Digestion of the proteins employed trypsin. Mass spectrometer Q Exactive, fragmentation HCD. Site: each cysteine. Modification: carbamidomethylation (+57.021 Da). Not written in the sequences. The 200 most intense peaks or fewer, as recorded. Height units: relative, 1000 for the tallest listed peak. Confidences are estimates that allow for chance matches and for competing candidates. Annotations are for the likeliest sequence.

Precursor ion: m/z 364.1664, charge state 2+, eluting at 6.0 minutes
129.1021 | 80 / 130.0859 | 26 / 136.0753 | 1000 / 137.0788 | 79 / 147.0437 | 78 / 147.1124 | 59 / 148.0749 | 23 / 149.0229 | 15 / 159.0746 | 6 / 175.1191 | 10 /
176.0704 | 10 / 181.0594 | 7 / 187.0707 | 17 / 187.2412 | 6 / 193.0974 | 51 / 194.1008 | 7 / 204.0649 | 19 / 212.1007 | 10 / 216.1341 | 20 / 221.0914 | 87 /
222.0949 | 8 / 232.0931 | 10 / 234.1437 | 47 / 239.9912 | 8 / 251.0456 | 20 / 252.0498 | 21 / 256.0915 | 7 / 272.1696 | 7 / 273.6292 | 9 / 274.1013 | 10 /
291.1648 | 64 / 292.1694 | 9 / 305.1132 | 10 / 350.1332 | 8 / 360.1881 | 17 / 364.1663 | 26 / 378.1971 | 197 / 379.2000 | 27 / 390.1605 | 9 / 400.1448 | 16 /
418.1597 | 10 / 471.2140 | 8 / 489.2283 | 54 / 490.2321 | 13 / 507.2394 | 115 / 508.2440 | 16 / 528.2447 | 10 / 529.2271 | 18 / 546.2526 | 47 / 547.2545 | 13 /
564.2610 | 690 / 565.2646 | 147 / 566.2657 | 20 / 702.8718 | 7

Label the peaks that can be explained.
147.1124 -> y(1); 234.1437 -> y(2); 291.1648 -> y(3); 378.1971 -> y(4); 507.2394 -> y(5); 564.2610 -> y(6); 221.0914 -> b(2); 350.1332 -> b(3); 129.1021 -> y(1)-H2O; 130.0859 -> y(1)-NH3; 216.1341 -> y(2)-H2O; 360.1881 -> y(4)-H2O; 489.2283 -> y(5)-H2O; 546.2526 -> y(6)-H2O; 273.6292 -> y(6)-H2O²⁺; 193.0974 -> a(2); 364.1663 -> prec²⁺; 159.0746 -> internal GE-CO; 187.0707 -> internal GE; 232.0931 -> internal SGS; 256.0915 -> internal GES-H2O; 274.1013 -> internal GES; 136.0753 -> immonium Y; 137.0788 -> immonium Y+i; 194.1008 -> a(2)+i; 222.0949 -> b(2)+i; 292.1694 -> y(3)+i; 379.2000 -> y(4)+i; 490.2321 -> y(5)-H2O+i; 508.2440 -> y(5)+i; 547.2545 -> y(6)-H2O+i; 565.2646 -> y(6)+i; 566.2657 -> y(6)+2i

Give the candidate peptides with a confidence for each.
YGESGSK
Assignment confidence: very strong
Other possibilities: none

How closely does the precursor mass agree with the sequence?
The calculated m/z comes out at 364.1665, for an error of -0.3 ppm.

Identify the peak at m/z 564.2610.
m/z 564.2610 = y(6); the last 6 residues (GESGSK), charge 1+.